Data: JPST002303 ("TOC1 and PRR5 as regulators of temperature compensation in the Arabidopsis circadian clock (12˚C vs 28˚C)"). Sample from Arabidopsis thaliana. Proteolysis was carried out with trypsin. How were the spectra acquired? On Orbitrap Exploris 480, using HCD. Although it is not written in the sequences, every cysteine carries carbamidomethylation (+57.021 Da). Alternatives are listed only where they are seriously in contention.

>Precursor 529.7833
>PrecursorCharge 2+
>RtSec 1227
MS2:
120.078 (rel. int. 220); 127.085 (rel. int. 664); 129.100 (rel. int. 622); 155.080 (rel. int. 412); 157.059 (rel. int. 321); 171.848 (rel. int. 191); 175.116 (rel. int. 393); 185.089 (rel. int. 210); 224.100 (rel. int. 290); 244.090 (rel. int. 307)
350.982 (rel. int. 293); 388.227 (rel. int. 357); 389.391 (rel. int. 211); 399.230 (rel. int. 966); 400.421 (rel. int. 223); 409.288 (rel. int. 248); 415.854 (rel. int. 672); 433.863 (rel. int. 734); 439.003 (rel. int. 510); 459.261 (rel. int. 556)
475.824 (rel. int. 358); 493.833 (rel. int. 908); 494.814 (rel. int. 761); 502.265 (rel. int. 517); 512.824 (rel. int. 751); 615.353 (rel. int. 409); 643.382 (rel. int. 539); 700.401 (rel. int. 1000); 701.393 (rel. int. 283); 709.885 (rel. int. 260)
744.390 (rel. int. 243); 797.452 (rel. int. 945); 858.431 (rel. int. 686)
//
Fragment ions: 157.059 is b2-H2O, 175.116 is y1, 244.090 is b3-H2O, 388.227 is y4, 399.230 is y9++, 459.261 is y5, 643.382 is y7, 700.401 is y8, 797.452 is y9
Possible identities:
1. SSSPGLAAAAAR [firm]
PTMs: none
Mass error: +0.4 ppm
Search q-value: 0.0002
Order taken from the database: L6-A7